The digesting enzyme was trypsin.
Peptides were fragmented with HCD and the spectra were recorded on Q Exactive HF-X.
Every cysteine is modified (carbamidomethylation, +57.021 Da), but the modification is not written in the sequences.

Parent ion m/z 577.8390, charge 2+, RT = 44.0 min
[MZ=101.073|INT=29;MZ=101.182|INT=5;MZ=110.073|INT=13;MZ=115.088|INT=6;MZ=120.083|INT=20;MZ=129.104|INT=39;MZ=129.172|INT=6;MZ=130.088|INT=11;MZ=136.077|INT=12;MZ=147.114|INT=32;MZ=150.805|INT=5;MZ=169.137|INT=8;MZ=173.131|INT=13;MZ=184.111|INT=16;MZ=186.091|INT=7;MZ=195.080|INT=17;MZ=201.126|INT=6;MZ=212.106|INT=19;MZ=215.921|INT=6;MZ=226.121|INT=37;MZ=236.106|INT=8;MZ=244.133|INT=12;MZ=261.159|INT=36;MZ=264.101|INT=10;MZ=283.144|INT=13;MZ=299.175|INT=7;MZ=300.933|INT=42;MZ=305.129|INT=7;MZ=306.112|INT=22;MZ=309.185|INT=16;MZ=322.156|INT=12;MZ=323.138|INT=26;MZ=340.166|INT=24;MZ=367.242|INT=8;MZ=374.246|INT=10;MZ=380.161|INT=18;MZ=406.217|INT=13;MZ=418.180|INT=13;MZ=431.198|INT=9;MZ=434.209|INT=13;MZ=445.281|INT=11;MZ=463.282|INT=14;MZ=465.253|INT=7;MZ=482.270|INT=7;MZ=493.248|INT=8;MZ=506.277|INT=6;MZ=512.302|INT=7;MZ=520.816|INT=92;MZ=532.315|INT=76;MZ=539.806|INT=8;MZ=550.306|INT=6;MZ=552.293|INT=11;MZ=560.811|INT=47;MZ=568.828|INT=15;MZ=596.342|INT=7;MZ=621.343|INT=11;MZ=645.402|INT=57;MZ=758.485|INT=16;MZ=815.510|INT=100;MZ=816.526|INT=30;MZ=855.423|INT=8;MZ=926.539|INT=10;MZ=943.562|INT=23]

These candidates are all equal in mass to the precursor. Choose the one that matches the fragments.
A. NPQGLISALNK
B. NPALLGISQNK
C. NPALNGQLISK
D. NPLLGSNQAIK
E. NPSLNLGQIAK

Option A: NPQGLISALNK. How many b and y ions does each candidate match? 12 for A, 6 for B, 6 for C, 4 for D and 4 for E.

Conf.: very strong, 99%
Fragment ions: imm Q = 101.07 | y(1)-H2O = 129.10 | y(1)-NH3 = 130.09 | y(1) = 147.11 | internal-IS-CO = 173.13 | a(2) = 184.11 | internal-QG = 186.09 | b(2)-NH3 = 195.08 | internal-IS = 201.13 | b(2) = 212.11 | internal-PQ = 226.12 | y(2)-NH3 = 244.13 | y(2) = 261.16 | internal-PQG = 283.14 | internal-QGL = 299.18 | b(3)-H2O = 322.16 | b(3)-NH3 = 323.14 | b(3) = 340.17 | y(3) = 374.25 | b(4)-NH3 = 380.16 | y(4) = 445.28 | y(9)-H2O++ = 463.28 | b(5)-NH3 = 493.25 | y(10)-NH3++ = 512.30 | y(10)++ = 520.82 | y(5) = 532.32 | precursor-H2O++ = 568.83 | y(6) = 645.40 | y(7) = 758.49 | y(8) = 815.51 | y(9)-NH3 = 926.54 | y(9) = 943.56